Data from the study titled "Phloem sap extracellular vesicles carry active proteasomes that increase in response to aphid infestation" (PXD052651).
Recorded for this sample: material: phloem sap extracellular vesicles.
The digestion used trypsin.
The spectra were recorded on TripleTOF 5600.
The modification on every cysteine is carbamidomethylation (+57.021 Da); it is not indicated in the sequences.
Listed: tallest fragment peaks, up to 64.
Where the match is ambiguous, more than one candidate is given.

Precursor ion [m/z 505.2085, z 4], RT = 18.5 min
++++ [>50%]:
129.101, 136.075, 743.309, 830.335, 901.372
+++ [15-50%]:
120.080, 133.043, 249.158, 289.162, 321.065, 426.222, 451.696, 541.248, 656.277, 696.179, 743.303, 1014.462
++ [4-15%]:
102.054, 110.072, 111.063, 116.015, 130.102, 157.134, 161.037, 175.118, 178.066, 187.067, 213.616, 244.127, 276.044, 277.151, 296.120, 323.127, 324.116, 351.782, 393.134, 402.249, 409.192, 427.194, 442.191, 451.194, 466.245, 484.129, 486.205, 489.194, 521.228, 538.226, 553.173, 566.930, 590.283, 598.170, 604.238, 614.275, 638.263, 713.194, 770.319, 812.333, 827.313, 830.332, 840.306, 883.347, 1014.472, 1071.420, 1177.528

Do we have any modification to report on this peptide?
No, none.

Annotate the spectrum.
175.118 -> y1; 289.162 -> y2; 426.222 -> y3; 213.616 -> y3++; 541.248 -> y4; 656.277 -> y5; 743.309 -> y6; 830.335 -> y7; 901.372 -> y8; 451.194 -> y8++; 1014.462 -> y9; 1177.528 -> y10; 321.065 -> b2; 484.129 -> b3; 598.170 -> b4; 713.194 -> b5; 638.263 -> b10++; 409.192 -> y3-NH3; 812.333 -> y7-H2O; 442.191 -> y8-H2O++; 696.179 -> b5-NH3; 133.043 -> a1; 244.127 -> internal-DK; 553.173 -> internal-CYND; 110.072 -> imm(H); 136.075 -> imm(Y)

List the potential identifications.
CCYNDKYLASSDDHNR
Match confidence: 0.99